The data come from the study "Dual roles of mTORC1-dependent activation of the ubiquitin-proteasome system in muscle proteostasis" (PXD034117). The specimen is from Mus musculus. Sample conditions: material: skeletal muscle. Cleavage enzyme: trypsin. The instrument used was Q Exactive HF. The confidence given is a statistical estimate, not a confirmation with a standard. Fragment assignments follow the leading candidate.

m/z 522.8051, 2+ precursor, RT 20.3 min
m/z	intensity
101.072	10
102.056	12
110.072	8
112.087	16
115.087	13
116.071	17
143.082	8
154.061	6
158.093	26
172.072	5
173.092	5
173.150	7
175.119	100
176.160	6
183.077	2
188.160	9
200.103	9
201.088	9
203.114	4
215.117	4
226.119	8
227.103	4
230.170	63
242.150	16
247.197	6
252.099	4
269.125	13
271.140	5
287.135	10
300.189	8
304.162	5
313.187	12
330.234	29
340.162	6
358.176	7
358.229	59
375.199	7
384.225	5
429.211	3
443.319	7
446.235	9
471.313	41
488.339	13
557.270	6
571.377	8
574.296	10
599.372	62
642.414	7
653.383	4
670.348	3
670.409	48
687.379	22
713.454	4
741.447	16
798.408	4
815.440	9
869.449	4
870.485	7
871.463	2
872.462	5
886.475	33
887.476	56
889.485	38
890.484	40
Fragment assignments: 101.072 = Q immonium, 102.056 = E immonium, 112.087 = R-NH3 immonium, 115.087 = internal AA-CO, 143.082 = internal AA, 158.093 = y1-NH3, 173.092 = internal AE-CO, 175.119 = y1, 183.077 = internal AE-H2O, 200.103 = internal QA, 201.088 = internal AE, 230.170 = whole tag, 242.150 = internal LQ, 271.140 = internal QAA, 287.135 = y2-NH3, 304.162 = y2, 313.187 = internal LQA, 330.234 = a1, 358.176 = y3-NH3, 358.229 = b1, 375.199 = y3, 384.225 = internal LQAA, 429.211 = y4-NH3, 443.319 = a2, 446.235 = y4, 471.313 = b2, 557.270 = y5-NH3, 571.377 = a3, 574.296 = y5, 599.372 = b3, 642.414 = a4, 653.383 = b4-NH3, 670.348 = y6-NH3, 670.409 = b4, 687.379 = y6, 713.454 = a5, 741.447 = b5, 870.485 = b6
Rank 1: (+229.16)-QLQAAER - 99%
Modifications: a TMT 6/10/11-plex tag on the N-terminus
Molecular formula: C41[13C]4H78N13[15N]O14
Calculated monoisotopic mass: 1043.5926 Da
Error: +2.9 ppm
Source protein: Laminin subunit alpha-4 (Lama4, P97927)
Measured neutral mass: 1043.596 Da